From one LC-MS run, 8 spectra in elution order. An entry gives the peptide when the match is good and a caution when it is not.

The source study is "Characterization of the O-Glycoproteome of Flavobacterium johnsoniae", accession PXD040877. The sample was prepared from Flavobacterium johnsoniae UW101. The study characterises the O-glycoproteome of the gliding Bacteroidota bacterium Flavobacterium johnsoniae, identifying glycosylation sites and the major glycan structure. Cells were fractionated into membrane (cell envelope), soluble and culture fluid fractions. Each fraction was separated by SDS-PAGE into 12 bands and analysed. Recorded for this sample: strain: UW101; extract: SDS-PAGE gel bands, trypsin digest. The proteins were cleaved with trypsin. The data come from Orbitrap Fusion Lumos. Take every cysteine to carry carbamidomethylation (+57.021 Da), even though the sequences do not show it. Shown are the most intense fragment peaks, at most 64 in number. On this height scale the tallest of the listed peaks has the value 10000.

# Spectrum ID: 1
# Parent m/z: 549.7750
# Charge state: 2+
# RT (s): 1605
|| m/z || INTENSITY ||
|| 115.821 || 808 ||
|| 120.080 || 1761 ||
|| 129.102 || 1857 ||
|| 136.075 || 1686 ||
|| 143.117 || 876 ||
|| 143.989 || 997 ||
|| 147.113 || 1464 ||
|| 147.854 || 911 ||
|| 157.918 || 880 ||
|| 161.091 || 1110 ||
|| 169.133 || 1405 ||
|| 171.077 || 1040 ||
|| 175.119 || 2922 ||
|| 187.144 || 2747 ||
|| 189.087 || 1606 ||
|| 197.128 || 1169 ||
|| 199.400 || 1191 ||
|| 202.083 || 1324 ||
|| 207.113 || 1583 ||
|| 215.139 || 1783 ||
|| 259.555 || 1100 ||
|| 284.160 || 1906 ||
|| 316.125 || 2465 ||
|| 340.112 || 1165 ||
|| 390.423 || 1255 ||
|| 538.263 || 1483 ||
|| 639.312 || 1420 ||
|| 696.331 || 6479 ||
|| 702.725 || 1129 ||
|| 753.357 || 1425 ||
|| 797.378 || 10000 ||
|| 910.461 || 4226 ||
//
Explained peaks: 175.119 -> y1 | 538.263 -> y4 | 639.312 -> y5 | 696.331 -> y6 | 797.378 -> y7 | 910.461 -> y8 | 189.087 -> b2 | 171.077 -> b2-H2O | 284.160 -> b3-H2O | 161.091 -> a2 | 187.144 -> int. TL-CO | 197.128 -> int. TL-H2O | 215.139 -> int. TL | 120.080 -> immonium F
Putative peptide: STLTGTFTDR, confident
Precursor error: +0.1 ppm

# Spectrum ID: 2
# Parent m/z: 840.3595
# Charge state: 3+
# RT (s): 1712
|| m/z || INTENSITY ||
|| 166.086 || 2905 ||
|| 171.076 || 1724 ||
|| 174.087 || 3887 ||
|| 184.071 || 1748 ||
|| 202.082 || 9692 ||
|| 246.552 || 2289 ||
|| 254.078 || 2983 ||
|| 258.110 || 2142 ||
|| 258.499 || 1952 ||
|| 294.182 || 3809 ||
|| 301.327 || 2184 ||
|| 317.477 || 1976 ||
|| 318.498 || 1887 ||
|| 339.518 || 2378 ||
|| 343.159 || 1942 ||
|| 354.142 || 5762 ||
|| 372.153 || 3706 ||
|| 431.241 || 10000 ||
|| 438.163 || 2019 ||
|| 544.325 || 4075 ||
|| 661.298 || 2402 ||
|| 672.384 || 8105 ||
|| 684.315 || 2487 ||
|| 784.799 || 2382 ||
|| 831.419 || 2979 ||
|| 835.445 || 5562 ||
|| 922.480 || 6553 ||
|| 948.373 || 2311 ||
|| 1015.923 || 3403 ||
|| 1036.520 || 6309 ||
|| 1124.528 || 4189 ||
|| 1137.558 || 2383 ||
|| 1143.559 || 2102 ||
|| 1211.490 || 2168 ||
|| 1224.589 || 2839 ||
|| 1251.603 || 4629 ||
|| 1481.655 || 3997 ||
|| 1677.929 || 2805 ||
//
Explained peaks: 294.182 -> y2 | 431.241 -> y3 | 544.325 -> y4 | 672.384 -> y6 | 835.445 -> y7 | 922.480 -> y8 | 1036.520 -> y9 | 1137.558 -> y10 | 1251.603 -> y11 | 1481.655 -> y13 | 1015.923 -> y18(2+) | 202.082 -> b2 | 184.071 -> b2-H2O | 372.153 -> b4-H2O | 174.087 -> a2
Putative peptide: NSSTVM(+15.99)SDAEDDNTNSYGALHFK, confident
Precursor error: +0.5 ppm

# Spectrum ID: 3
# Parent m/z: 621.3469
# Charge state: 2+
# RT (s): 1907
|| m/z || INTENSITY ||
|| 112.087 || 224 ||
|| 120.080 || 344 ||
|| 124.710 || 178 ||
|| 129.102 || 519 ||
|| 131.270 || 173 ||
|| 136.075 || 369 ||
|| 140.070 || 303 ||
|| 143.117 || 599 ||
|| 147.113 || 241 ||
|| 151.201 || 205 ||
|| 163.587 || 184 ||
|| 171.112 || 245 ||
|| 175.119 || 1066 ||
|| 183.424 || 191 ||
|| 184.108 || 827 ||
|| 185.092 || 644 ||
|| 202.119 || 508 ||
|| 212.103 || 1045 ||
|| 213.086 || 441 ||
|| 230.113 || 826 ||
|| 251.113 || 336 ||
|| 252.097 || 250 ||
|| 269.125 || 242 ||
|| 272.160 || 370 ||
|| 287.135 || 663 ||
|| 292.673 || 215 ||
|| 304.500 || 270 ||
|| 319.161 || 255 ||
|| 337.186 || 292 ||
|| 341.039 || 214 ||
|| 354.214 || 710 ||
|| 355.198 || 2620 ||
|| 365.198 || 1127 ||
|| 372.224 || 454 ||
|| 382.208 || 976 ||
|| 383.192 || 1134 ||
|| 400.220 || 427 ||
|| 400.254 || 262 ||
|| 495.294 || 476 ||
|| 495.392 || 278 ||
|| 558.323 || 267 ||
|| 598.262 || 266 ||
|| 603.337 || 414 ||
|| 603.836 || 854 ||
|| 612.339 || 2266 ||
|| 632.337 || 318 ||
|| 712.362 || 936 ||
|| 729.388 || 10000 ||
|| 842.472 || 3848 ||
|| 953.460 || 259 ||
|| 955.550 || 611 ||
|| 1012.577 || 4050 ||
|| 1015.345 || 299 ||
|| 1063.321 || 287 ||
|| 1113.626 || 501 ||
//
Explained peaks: 175.119 -> y1 | 632.337 -> y5 | 729.388 -> y6 | 365.198 -> y6(2+) | 842.472 -> y7 | 955.550 -> y8 | 1012.577 -> y9 | 1113.626 -> y10 | 230.113 -> b2 | 287.135 -> b3 | 400.220 -> b4 | 712.362 -> y6-NH3 | 212.103 -> b2-H2O | 213.086 -> b2-NH3 | 269.125 -> b3-H2O | 382.208 -> b4-H2O | 383.192 -> b4-NH3 | 495.294 -> b5-H2O | 202.119 -> a2 | 372.224 -> a4 | 612.339 -> precursor-H2O(2+) | 143.117 -> int. GI-CO | 171.112 -> int. GI | 272.160 -> int. TGI | 112.087 -> immonium R-NH3
Putative peptide: QTGILPNSE(+14.02)LR, probable
Precursor error: +1.4 ppm

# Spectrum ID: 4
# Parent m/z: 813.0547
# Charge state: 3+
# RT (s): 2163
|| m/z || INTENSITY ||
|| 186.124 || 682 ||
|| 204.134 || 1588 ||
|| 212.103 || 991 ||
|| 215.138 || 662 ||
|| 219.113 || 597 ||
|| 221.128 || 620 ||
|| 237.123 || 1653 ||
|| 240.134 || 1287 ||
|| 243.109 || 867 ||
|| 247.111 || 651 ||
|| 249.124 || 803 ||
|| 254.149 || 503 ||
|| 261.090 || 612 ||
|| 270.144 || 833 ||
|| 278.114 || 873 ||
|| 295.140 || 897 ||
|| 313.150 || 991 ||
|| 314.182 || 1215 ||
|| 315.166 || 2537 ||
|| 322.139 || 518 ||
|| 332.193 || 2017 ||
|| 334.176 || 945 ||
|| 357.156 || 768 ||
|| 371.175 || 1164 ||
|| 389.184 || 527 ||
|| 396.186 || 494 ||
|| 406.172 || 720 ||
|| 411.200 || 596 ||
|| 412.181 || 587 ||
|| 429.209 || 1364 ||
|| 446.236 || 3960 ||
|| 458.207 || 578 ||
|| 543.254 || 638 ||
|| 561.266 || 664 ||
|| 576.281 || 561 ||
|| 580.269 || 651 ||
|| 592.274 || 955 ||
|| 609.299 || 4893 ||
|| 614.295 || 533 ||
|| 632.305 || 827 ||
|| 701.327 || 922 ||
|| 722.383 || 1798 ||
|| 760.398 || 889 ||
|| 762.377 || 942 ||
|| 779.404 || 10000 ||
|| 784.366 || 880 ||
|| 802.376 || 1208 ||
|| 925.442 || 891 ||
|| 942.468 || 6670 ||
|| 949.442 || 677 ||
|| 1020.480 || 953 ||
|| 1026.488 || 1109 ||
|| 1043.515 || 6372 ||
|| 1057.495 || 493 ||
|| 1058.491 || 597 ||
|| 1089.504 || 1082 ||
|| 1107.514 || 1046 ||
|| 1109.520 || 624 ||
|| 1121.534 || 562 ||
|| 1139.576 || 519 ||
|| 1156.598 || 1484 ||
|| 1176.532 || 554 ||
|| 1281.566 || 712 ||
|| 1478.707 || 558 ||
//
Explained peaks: none made
Putative peptide: no peptide assigned

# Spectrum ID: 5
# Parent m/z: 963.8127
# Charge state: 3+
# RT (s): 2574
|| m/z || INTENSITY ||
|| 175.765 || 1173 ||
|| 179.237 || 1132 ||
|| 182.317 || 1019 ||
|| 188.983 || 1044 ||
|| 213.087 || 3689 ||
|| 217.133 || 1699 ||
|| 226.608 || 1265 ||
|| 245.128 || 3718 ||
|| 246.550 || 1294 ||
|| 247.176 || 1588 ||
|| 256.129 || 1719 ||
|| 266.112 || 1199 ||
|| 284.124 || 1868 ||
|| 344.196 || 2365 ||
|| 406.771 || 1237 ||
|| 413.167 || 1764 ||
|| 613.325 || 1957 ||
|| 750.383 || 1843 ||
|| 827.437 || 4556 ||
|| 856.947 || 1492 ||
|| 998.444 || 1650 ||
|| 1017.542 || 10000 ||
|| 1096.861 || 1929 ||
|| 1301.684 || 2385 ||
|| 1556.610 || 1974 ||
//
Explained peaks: 613.325 -> y5 | 750.383 -> y6 | 1017.542 -> y9 | 1301.684 -> y12 | 827.437 -> y16(2+) | 213.087 -> b2 | 284.124 -> b3 | 413.167 -> b4 | 266.112 -> b3-H2O | 256.129 -> a3 | 217.133 -> int. PF-CO | 245.128 -> int. PF | 344.196 -> int. PFV
Putative peptide: (+26.02)-EGAEPFVFFEGPPSANGLPGIHHVMAR, possible

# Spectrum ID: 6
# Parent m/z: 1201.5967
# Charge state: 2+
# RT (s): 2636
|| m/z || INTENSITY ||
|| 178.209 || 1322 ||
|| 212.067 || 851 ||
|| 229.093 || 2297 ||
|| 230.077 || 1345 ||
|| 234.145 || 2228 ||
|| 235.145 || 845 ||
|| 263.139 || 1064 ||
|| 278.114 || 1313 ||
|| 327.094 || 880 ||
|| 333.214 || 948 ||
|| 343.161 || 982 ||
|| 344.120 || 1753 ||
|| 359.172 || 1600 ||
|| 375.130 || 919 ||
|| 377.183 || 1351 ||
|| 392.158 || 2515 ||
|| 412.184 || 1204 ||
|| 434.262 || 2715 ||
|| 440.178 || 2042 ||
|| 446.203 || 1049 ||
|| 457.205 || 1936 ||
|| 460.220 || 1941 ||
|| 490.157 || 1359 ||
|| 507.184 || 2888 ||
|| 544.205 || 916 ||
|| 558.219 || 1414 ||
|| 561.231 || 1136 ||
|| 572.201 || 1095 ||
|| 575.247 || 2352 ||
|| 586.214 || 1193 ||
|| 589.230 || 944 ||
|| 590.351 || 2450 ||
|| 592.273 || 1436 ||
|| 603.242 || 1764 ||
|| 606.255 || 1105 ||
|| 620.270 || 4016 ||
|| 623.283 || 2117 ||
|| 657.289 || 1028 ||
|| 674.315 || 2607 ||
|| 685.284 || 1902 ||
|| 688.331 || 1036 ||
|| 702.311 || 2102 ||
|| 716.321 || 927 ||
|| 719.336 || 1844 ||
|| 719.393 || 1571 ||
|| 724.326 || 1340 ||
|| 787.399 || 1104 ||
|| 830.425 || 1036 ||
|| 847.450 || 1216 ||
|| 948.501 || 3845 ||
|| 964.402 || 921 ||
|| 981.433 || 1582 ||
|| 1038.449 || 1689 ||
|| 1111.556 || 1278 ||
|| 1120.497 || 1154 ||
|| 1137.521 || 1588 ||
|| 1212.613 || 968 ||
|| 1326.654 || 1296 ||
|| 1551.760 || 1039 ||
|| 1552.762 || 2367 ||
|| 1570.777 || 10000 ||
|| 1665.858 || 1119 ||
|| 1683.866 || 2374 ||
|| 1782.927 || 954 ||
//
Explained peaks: none made
Putative peptide: no peptide assigned

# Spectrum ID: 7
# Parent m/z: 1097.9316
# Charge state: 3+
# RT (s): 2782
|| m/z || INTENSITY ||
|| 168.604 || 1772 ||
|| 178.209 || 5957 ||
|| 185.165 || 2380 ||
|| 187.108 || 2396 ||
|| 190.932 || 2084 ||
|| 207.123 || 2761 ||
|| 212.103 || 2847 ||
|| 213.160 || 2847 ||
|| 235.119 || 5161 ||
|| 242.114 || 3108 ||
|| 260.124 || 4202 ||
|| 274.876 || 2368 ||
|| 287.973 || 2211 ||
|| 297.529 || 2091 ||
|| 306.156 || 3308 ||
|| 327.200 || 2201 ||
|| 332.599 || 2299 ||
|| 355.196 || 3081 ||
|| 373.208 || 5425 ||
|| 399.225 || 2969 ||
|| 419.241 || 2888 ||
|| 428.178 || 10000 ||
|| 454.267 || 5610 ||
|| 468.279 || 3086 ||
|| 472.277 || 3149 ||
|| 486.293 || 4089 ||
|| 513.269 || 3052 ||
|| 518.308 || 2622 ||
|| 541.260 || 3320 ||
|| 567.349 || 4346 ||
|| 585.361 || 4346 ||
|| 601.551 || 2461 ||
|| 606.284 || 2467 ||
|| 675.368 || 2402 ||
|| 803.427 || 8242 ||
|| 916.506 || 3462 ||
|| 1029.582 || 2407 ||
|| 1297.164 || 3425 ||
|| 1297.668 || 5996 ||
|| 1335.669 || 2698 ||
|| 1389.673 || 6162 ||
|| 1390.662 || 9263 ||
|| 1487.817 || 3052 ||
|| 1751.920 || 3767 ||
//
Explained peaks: 675.368 -> y6 | 803.427 -> y8 | 916.506 -> y9 | 1487.817 -> y15 | 1751.920 -> y17 | 1297.164 -> y25(2+) | 213.160 -> b2 | 472.277 -> b5 | 585.361 -> b6 | 454.267 -> b5-H2O | 567.349 -> b6-H2O | 185.165 -> a2 | 242.114 -> int. TSA-H2O | 260.124 -> int. TSA | 373.208 -> int. TSAL | 428.178 -> int. PNTD | 541.260 -> int. PNTDI | 1297.668 -> y25(2+)+i
Putative peptide: LVTSALIPNTDITSLTYSNGSLIIGAAKDVDK selected as M+1, probable

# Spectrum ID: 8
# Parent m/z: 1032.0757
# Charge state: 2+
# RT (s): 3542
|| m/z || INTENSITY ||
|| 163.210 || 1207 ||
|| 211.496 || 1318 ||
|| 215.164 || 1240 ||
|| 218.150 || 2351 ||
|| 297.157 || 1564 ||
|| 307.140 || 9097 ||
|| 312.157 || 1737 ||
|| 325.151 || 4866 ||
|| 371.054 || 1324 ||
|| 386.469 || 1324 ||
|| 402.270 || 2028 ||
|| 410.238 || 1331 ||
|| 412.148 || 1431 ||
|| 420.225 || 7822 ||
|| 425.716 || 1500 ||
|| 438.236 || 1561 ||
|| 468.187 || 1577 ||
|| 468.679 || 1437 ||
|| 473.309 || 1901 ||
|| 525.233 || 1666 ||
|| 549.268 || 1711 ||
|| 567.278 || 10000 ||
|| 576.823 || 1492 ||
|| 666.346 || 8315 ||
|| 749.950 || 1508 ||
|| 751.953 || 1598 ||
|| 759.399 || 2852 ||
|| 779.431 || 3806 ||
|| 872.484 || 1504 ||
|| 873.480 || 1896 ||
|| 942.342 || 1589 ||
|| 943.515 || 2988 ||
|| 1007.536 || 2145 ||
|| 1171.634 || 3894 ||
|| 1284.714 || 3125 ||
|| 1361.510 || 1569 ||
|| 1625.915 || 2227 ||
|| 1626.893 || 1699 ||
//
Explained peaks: 218.150 -> y2 | 402.270 -> y4 | 473.309 -> y5 | 759.399 -> y8 | 872.484 -> y9 | 943.515 -> y10 | 1171.634 -> y12 | 1284.714 -> y13 | 1625.915 -> y16 | 325.151 -> b4 | 438.236 -> b5 | 567.278 -> b6 | 666.346 -> b7 | 779.431 -> b8 | 1007.536 -> b10 | 307.140 -> b4-H2O | 420.225 -> b5-H2O | 549.268 -> b6-H2O | 297.157 -> a4 | 410.238 -> a5
Putative peptide: (+26.02)-GGPSIEVLLDLALGNDAAIAK, probable
Precursor error: +2.8 ppm